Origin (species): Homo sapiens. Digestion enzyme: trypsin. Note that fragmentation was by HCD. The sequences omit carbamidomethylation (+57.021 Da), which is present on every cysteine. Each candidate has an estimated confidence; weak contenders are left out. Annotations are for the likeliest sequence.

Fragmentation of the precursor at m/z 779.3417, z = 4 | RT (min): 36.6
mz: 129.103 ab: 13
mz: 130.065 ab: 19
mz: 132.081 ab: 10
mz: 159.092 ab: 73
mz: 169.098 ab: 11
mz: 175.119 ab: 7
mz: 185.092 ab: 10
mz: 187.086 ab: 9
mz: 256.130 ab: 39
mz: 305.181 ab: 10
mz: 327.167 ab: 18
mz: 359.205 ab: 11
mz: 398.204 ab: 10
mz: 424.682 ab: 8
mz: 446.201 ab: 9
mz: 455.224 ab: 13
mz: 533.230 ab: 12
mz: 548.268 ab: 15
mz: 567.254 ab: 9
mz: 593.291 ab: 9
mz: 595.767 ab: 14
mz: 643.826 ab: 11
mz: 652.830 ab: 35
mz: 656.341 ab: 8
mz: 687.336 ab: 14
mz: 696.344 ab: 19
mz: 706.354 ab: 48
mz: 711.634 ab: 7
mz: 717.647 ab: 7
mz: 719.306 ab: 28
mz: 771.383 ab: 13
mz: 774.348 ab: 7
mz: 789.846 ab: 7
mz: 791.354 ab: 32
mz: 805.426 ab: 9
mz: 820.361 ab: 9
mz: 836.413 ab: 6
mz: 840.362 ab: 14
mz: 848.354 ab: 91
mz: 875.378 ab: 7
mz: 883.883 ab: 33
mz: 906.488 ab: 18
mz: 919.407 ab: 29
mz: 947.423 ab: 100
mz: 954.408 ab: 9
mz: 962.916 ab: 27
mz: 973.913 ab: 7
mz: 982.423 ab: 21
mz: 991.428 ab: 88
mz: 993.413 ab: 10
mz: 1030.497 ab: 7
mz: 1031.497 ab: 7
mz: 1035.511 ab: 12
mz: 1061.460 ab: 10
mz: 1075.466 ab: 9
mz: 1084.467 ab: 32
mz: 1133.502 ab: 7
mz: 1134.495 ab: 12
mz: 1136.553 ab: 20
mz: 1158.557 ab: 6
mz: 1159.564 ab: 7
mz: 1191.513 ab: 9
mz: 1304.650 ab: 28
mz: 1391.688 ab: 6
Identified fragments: 129.103 y1-18; 159.092 imm. W; 305.181 y3; 424.682 b7(2+); 446.201 b4; 533.230 b5; 548.268 y6; 567.254 b9(2+); 595.767 b10(2+); 719.306 b6; 789.846 y16(2+); 791.354 y9; 820.361 a7; 840.362 y17(2+); 848.354 b7; 875.378 b25(3+); 883.883 y18(2+); 919.407 y19(2+); 947.423 b8; 954.408 y20-17(2+); 962.916 y20(2+); 982.423 y21-18(2+); 991.428 y21(2+); 993.413 y11; 1061.460 b19(2+); 1075.466 y22-18(2+); 1084.467 y22(2+); 1133.502 b9
Proposed peptides:
1) RSSDSWEVWGSASTNRNSNSDGGEGGEGTK | 99%
Modified residues: none
Intensity explained: 60%
Bonds covered: 16 of 29
From protein: ADP-ribosylation factor GTPase-activating protein 1 (ARFGAP1, Q8N6T3)
Position in protein: 359-388